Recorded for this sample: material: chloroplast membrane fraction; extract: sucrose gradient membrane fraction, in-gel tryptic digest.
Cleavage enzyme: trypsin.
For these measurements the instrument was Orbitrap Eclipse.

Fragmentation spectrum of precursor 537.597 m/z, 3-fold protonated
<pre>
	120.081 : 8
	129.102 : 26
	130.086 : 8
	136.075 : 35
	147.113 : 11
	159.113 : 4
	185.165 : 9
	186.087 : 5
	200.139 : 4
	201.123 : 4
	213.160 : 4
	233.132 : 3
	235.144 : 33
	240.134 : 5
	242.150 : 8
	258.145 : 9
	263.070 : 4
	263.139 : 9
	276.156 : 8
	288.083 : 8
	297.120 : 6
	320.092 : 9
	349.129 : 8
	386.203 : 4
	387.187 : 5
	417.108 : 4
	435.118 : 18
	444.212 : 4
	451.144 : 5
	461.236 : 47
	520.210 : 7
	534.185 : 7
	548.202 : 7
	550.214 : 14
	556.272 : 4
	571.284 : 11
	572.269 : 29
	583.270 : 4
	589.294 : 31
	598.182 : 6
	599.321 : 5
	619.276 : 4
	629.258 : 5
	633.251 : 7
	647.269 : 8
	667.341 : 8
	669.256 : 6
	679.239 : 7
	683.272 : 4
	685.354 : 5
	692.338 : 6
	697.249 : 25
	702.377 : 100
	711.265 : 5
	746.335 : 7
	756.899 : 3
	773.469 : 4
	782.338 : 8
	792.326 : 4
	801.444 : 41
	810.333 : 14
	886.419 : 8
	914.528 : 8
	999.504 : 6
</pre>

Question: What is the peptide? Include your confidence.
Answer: VYDGDM[Oxidation]IVLQGQEK
Certainty: 99%
Also possible: none

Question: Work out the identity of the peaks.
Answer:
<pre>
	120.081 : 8 n/a
	129.102 : 26 y1-H2O
	130.086 : 8 y1-NH3
	136.075 : 35 immonium Y
	147.113 : 11 y1
	159.113 : 4 n/a
	185.165 : 9 internal IV-CO
	186.087 : 5 internal QG
	200.139 : 4 n/a
	201.123 : 4 n/a
	213.160 : 4 internal IV
	233.132 : 3 n/a
	235.144 : 33 a2
	240.134 : 5 n/a
	242.150 : 8 internal LQ
	258.145 : 9 y2-H2O
	263.070 : 4 internal DM[Oxidation]
	263.139 : 9 b2
	276.156 : 8 y2
	288.083 : 8 internal DGD
	297.120 : 6 n/a
	320.092 : 9 internal GDM[Oxidation]
	349.129 : 8 n/a
	386.203 : 4 y3-H2O
	387.187 : 5 y3-NH3
	417.108 : 4 n/a
	435.118 : 18 internal DGDM[Oxidation]
	444.212 : 4 y4-NH3
	451.144 : 5 internal YDGD
	461.236 : 47 y4
	520.210 : 7 n/a
	534.185 : 7 n/a
	548.202 : 7 n/a
	550.214 : 14 b5
	556.272 : 4 n/a
	571.284 : 11 y5-H2O
	572.269 : 29 y5-NH3
	583.270 : 4 n/a
	589.294 : 31 y5
	598.182 : 6 n/a
	599.321 : 5 n/a
	619.276 : 4 n/a
	629.258 : 5 n/a
	633.251 : 7 b6-CH4SO
	647.269 : 8 n/a
	667.341 : 8 n/a
	669.256 : 6 a6
	679.239 : 7 b6-H2O
	683.272 : 4 n/a
	685.354 : 5 y6-NH3
	692.338 : 6 n/a
	697.249 : 25 b6
	702.377 : 100 y6
	711.265 : 5 n/a
	746.335 : 7 b7-CH4SO
	756.899 : 3 n/a
	773.469 : 4 n/a
	782.338 : 8 a7
	792.326 : 4 b7-H2O
	801.444 : 41 y7
	810.333 : 14 b7
	886.419 : 8 n/a
	914.528 : 8 y8
	999.504 : 6 n/a
</pre>

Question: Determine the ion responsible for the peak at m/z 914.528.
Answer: The signal at m/z 914.528 is annotated y8: the last 8 residues (IVLQGQEK), charge 1+.

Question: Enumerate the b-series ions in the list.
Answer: b2, b5, b6 and b7.

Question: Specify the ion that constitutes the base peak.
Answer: m/z 702.377 is assigned as y6, that is, the last 6 residues (LQGQEK), charge 1+.

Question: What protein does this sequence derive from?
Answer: Rieske domain-containing protein (KIW84_074573, A0A9D4VT61, Pisum sativum), residues 377 to 390 (other genes whose proteins hold it: 1).